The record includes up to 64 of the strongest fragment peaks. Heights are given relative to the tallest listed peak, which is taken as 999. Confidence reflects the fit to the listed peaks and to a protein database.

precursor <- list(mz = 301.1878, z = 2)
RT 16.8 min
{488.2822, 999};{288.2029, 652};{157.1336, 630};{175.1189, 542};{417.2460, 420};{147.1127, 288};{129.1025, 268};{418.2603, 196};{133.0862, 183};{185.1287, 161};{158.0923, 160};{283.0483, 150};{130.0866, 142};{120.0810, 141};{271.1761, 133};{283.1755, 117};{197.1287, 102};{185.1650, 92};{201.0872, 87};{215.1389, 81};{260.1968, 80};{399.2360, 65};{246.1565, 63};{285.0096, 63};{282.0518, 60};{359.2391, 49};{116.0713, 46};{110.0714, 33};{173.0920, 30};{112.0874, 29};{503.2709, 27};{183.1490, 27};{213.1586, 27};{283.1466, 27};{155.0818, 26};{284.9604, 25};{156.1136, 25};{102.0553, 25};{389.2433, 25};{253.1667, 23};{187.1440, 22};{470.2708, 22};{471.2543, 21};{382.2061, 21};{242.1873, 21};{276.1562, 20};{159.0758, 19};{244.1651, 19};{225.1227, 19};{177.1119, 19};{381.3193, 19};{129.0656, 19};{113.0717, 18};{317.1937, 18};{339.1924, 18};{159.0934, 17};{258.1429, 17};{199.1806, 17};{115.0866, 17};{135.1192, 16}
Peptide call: LAGVGGK [moderate]
Peak identities:
{488.2822, 999} = y6;{288.2029, 652} = none;{157.1336, 630} = a2;{175.1189, 542} = none;{417.2460, 420} = y5;{147.1127, 288} = y1;{129.1025, 268} = y1-H2O;{418.2603, 196} = none;{133.0862, 183} = none;{185.1287, 161} = b2;{158.0923, 160} = none;{283.0483, 150} = none;{130.0866, 142} = y1-NH3;{120.0810, 141} = none;{271.1761, 133} = none;{283.1755, 117} = none;{197.1287, 102} = none;{185.1650, 92} = none;{201.0872, 87} = none;{215.1389, 81} = none;{260.1968, 80} = none;{399.2360, 65} = none;{246.1565, 63} = none;{285.0096, 63} = none;{282.0518, 60} = none;{359.2391, 49} = none;{116.0713, 46} = none;{110.0714, 33} = none;{173.0920, 30} = none;{112.0874, 29} = none;{503.2709, 27} = none;{183.1490, 27} = none;{213.1586, 27} = none;{283.1466, 27} = none;{155.0818, 26} = none;{284.9604, 25} = none;{156.1136, 25} = none;{102.0553, 25} = none;{389.2433, 25} = none;{253.1667, 23} = none;{187.1440, 22} = none;{470.2708, 22} = none;{471.2543, 21} = y6-NH3;{382.2061, 21} = none;{242.1873, 21} = none;{276.1562, 20} = none;{159.0758, 19} = none;{244.1651, 19} = none;{225.1227, 19} = none;{177.1119, 19} = none;{381.3193, 19} = none;{129.0656, 19} = none;{113.0717, 18} = none;{317.1937, 18} = none;{339.1924, 18} = none;{159.0934, 17} = none;{258.1429, 17} = none;{199.1806, 17} = none;{115.0866, 17} = none;{135.1192, 16} = none

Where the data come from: Enzyme: trypsin. Data were collected with HCD fragmentation on Q Exactive.